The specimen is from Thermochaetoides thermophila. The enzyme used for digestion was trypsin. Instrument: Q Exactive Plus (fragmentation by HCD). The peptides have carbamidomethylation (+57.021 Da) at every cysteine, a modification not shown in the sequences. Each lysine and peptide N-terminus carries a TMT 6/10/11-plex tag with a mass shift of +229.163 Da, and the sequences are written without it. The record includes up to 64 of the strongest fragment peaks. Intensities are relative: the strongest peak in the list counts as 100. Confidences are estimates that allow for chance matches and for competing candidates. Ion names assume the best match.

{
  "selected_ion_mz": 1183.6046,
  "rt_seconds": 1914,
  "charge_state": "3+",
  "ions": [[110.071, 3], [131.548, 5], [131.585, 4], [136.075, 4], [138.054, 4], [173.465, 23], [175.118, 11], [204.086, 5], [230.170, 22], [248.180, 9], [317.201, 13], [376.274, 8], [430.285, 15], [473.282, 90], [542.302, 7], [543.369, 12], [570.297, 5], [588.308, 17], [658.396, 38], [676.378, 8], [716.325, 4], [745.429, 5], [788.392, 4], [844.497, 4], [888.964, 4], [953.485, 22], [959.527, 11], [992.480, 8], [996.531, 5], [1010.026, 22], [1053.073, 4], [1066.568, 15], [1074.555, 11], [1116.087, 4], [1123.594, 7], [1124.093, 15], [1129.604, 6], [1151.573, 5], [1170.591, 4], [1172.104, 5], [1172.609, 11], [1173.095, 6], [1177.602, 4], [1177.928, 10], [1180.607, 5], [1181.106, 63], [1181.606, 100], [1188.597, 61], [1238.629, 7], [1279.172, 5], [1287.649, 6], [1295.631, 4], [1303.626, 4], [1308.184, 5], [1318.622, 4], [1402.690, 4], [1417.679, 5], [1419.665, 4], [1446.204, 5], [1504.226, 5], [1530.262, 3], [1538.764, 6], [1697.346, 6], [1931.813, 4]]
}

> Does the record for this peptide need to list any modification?
Yes. To report: deamidation on N24.

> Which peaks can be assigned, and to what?
y1 175.12; tag ion 230.17; b1 317.20; b2 430.29; y4 473.28; b3 543.37; y5 588.31; b4 658.40; b5 745.43; y7 788.39; b6 844.50; b12^2 888.96; b13^2 953.49; b7 959.53; y9 992.48; b14^2 1010.03; b15^2 1066.57; b8 1074.56; y18^2 1116.09; b16^2 1123.59; b16^2 13C 1124.09; y11-H2O 1170.59; b17-H2O^2 1172.10; b17-H2O^2 13C 1172.61; parent-H2O^3 1177.60; parent-NH3^3 1177.93; y19^2 1180.61; b17^2 1181.11; b17^2 13C 1181.61; y11 1188.60; b19^2 1279.17; y21^2 1295.63; y12 1303.63; b10 1318.62; y23^2 1402.69; y13 1417.68; b11 1419.67; y24^2 1446.20; b24-NH3^2 1530.26; b24^2 1538.76

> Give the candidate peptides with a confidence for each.
SLIDSVDDDETKELINDPVGFAEN[Deamidated]GLQR - high